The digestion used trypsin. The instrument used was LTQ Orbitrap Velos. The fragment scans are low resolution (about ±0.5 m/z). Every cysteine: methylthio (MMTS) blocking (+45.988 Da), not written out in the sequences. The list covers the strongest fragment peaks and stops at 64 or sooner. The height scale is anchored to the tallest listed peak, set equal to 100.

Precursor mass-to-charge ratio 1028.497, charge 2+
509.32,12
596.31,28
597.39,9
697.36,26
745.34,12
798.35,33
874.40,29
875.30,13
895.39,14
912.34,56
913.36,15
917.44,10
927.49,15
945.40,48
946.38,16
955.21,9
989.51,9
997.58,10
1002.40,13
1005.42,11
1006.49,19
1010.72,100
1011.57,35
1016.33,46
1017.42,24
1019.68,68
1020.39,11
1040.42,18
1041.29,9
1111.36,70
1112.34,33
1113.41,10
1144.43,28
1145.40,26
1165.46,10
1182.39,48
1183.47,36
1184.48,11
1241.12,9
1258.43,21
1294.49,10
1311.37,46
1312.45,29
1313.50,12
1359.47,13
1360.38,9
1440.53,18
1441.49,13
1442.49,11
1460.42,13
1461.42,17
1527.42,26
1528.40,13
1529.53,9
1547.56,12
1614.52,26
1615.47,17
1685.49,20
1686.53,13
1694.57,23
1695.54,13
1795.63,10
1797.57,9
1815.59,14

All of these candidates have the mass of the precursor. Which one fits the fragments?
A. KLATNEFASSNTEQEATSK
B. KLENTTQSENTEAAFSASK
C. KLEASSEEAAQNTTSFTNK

Option C.

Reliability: confident
Peaks accounted for: 1111.36 y10, 1019.68 p-H2O++, 912.34 y8, 945.40 b9, 1182.39 y11, 1016.33 b10, 1311.37 y12, 1183.47 y11 iso1, 798.35 y7, 1112.34 y10 iso1, 874.40 b8, 1312.45 y12 iso1, 1144.43 b11, 596.31 y5, 1527.42 y14, 1614.52 y15, 697.36 y6, 1145.40 b11 iso1, 1017.42 b10 iso1, 1694.57 b16, 1258.43 b12, 1685.49 y16, 1040.42 y9, 1440.53 y13, 1615.47 y15 iso1, 946.38 b9 iso1, 913.36 y8 iso1, 875.30 b8 iso1, 1359.47 b13, 1528.40 y14 iso1, 1686.53 y16 iso1, 1441.49 y13 iso1, 1460.42 b14, 1695.54 b16 iso1, 745.34 b7, 1547.56 b15, 1165.46 y11-NH3, 1795.63 b17, 1294.49 y12-NH3, 1041.29 y9 iso1, 1360.38 b13 iso1, 597.39 y5 iso1, 1797.57 y17-NH3